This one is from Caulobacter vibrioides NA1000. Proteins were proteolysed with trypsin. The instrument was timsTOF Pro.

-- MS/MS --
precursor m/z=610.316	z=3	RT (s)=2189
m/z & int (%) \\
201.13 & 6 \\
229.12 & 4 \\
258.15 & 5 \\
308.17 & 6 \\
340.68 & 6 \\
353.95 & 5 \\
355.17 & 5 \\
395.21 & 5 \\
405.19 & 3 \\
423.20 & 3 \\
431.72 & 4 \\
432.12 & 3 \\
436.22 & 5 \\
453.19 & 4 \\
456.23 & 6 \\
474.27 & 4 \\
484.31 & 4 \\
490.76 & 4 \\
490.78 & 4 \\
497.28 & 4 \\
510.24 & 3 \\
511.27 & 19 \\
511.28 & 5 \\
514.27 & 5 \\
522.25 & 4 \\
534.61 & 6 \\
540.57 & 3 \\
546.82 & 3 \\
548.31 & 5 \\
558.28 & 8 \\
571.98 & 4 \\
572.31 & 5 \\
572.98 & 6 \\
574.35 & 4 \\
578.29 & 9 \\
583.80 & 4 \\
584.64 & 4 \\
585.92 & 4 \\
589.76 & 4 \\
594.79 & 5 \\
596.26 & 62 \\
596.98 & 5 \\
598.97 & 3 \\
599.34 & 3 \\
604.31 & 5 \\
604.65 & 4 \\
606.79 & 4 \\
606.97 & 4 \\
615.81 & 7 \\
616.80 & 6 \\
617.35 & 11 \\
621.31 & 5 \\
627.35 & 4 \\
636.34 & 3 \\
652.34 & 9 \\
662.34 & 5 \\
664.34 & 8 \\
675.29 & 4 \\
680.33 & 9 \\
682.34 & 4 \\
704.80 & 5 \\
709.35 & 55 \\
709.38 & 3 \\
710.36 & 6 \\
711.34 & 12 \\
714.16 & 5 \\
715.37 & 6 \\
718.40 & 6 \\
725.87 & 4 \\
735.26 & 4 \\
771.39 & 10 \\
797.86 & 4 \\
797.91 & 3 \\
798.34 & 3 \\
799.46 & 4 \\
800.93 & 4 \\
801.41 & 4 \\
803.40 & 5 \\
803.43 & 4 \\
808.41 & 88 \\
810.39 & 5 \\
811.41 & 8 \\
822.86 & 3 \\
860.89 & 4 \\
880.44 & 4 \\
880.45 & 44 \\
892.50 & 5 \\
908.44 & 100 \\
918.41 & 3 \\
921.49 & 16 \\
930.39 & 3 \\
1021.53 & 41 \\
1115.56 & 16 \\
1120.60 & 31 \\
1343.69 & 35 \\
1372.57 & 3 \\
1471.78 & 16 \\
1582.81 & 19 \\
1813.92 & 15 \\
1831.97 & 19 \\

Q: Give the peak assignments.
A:
* 201.13 = a2
* 229.12 = b2
* 258.15 = internal-EK
* 355.17 = y6++
* 423.20 = internal-LDGH
* 436.22 = y4
* 484.31 = internal-IEKL
* 511.27 = b9++
* 558.28 = y10++
* 571.98 = y15+++
* 572.31 = y15+++ isotope
* 596.26 = y5
* 599.34 = b5
* 604.31 = parent-H2O+++
* 606.79 = y11-H2O++
* 615.81 = y11++
* 617.35 = b11++
* 709.35 = y6
* 725.87 = b13++
* 771.39 = b7
* 800.93 = y14++
* 808.41 = y7
* 880.45 = a8
* 908.44 = b8
* 921.49 = y8
* 1021.53 = b9
* 1115.56 = y10
* 1120.60 = b10
* 1343.69 = y12
* 1471.78 = y13
* 1582.81 = y14-H2O

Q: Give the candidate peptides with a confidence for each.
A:
* DIEKLDGHIVIC[Carbamidomethyl]GFGR [99%]